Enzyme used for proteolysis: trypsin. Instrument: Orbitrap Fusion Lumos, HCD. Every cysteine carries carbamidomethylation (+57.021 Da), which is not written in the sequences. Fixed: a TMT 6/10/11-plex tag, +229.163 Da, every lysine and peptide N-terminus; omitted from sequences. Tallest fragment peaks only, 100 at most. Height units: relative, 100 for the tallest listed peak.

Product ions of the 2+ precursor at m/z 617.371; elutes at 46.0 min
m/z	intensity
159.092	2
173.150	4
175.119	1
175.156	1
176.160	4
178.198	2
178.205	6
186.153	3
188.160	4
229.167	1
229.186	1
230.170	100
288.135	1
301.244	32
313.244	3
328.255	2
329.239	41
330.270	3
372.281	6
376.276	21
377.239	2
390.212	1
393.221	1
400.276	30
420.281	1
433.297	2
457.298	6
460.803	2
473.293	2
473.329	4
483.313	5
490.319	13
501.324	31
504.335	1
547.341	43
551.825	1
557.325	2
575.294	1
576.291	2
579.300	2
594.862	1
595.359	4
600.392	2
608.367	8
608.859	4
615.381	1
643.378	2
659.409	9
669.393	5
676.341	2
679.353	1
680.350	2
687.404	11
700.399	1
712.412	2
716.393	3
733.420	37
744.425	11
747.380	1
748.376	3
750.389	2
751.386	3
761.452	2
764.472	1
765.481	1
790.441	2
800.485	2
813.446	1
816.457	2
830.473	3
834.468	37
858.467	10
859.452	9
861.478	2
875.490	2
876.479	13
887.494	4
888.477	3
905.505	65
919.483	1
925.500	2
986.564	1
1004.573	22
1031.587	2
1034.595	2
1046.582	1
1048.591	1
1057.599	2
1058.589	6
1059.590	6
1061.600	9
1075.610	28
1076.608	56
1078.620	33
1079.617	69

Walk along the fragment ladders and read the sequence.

The precursor appears at m/z 617.371 with charge 2+; its neutral mass is 1232.727 Da.

y ladder from the C-terminus, baseline water + proton = 19.018:
y1 376.276: +357.258 = K(+229.16)
y2 490.319: +114.043 = N
y3 547.341: +57.022 = G
y4 733.420: +186.079 = W
y5 834.468: +101.048 = T
y6 905.505: +71.037 = A
Subtract the last y ion from the whole peptide (MH+): 328.23 = V with the terminal +229.16

From the N-terminus, the b series, with one proton (1.007) as its origin:
b1 329.239: +328.232 = V with the terminal +229.16
b2 400.276: +71.037 = A
b3 501.324: +101.048 = T
b4 687.404: +186.080 = W
b5 744.425: +57.021 = G
b6 858.467: +114.042 = N
Delta (MH+ - H2O - last b): 357.26 = K(+229.16)

The peptide assignment is VATWGNK, for which the calculated mass is 1232.728 Da.

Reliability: 0.99
Identified fragments:
230.170  cleaved tag
905.505  y_6
547.341  y_3
329.239  b_1
733.420  y_4
834.468  y_5
301.244  a_1
501.324  b_3
400.276  b_2
376.276  y_1
490.319  y_2
687.404  b_4
744.425  b_5
858.467  b_6
659.409  a_4
608.367  p-H2O 2+
372.281  a_2
483.313  b_3-H2O
669.393  b_4-H2O
473.329  a_3
887.494  y_6-H2O
608.859  p-NH3 2+
830.473  a_6
888.477  y_6-NH3
716.393  y_4-NH3
816.457  y_5-H2O
473.293  y_2-NH3
159.092  imm W
288.135  internal-TW